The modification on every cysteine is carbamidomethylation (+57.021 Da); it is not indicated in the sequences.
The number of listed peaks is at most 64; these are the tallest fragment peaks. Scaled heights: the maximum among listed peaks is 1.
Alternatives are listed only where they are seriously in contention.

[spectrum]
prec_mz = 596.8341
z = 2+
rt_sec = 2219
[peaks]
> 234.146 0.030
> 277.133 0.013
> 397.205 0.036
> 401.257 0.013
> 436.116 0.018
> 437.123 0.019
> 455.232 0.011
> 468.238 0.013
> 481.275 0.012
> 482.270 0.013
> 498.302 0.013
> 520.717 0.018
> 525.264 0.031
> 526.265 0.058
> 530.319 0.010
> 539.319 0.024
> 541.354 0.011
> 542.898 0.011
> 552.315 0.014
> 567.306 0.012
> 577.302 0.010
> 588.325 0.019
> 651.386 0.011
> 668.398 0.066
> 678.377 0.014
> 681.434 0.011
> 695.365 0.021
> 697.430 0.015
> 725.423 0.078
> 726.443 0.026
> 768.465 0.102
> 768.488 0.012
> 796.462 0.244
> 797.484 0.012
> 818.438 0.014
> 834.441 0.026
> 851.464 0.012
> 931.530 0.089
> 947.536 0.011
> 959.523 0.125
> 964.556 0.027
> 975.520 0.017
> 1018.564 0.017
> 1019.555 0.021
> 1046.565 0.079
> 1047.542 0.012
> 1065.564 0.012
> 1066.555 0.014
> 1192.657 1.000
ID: DIIRAVGAYSK
Chance of being right: 99%
Molecular formula: C53H89N15O16 | Error: -6.3 ppm | Explained intensity: 85% | Cleavages seen: 9 of 10 | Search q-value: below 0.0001 | From protein: Protease 1 (P15636) | Position in protein: 225-235 | Organism: Achromobacter lyticus | Observed mass: 1191.654 Da | Order not fixed by the main ion series: A5-V6
Ions assigned: y2 234.146, y3 397.205, y4 468.238, y5 525.264, y7 695.365, y8 851.464, y9 964.556, y10++ 539.319, b4 498.302, b6 668.398, b7 725.423, b8 796.462, b9 959.523, b10 1046.565, y8-NH3 834.441, y9-NH3 947.536, y10-H2O++ 530.319, b4-NH3 481.275, b5-NH3 552.315, b6-NH3 651.386, a7 697.430, a8 768.465, a9 931.530, a10 1018.564, precursor-NH3++ 588.325, precursor 1192.657

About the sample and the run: Derived from Bos taurus. The proteins were cleaved with trypsin. Recorded on timsTOF Pro.